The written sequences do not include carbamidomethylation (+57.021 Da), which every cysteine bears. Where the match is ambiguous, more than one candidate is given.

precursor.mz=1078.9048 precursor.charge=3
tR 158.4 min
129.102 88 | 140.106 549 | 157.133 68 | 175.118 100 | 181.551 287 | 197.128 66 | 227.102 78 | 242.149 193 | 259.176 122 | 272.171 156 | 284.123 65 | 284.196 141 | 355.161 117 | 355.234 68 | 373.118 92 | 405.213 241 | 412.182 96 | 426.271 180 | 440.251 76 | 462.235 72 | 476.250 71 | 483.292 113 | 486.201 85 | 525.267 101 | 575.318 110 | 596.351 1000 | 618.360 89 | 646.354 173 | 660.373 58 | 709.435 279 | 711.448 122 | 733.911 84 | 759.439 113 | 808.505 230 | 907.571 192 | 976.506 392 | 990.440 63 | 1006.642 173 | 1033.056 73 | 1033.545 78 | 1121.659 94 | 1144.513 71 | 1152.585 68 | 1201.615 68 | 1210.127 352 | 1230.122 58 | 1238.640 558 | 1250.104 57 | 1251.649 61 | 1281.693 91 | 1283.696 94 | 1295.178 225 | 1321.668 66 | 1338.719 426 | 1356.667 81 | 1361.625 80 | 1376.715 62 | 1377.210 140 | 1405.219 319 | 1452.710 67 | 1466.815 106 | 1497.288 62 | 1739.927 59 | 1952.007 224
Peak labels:
y1 175.118
y2 272.171
y6 596.351
y7 709.435
y8 808.505
y9 907.571
y10 1006.642
y11 1121.659
y12 1281.693
y13 1338.719
y14 1466.815
y14(2+) 733.911
y16 1739.927
y18 1952.007
y18(2+) 976.506
y19(2+) 1033.056
y22(2+) 1210.127
y23(2+) 1238.640
y24(2+) 1295.178
y25(2+) 1376.715
y26(2+) 1405.219
y27(2+) 1497.288
b3 242.149
b4 426.271
b5 483.292
b6 646.354
b7 759.439
b12 1283.696
y22-NH3(2+) 1201.615
y23-NH3(2+) 1230.122
a6 618.360
internal VP 197.128
internal PE 227.102
internal GPE 284.123
internal VK(+56.03) 284.196
internal PEQ 355.161
internal AVK(+56.03) 355.234
internal PDC 373.118
internal K(+56.03)GY 405.213
internal GPEQ 412.182
internal LPDC 486.201
y25(2+) iso1 1377.210
Call: AAVK(+56.03)GYLGPEQLPDCLKGCDVVVIPAGVPR [90%]
Precursor mass error: -0.5 ppm
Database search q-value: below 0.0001
From protein: Malate dehydrogenase, mitochondrial (MDH2, P40926)
Protein's organism: Homo sapiens
Residues the ladder does not order: A1-V3, P9-Q11, P13-D14, C15-L16, P25-V28

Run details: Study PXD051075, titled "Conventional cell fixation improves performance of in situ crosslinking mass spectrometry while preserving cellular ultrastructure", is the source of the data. Organisms in this study: Escherichia coli and Homo sapiens. Live, formaldehyde-fixed or fixed+permeabilized A549 cells labeled with 1 mM NHS ester for 30 min, Tris-quenched, formaldehyde reversed by boiling, SP3 cleanup, trypsin digest, C18 ZipTip; nanoLC C18 50 cm, Orbitrap Eclipse DDA stepped HCD. Recorded for this sample: strain: A549; material: cells; treatment: 4% formaldehyde fixation; dose: 1 mM labeling reagent; time: 30 min labeling; medium: Ham's F-12K with 10% FBS. Proteins were cut into peptides with trypsin. Which instrument and fragmentation? Orbitrap Eclipse and HCD.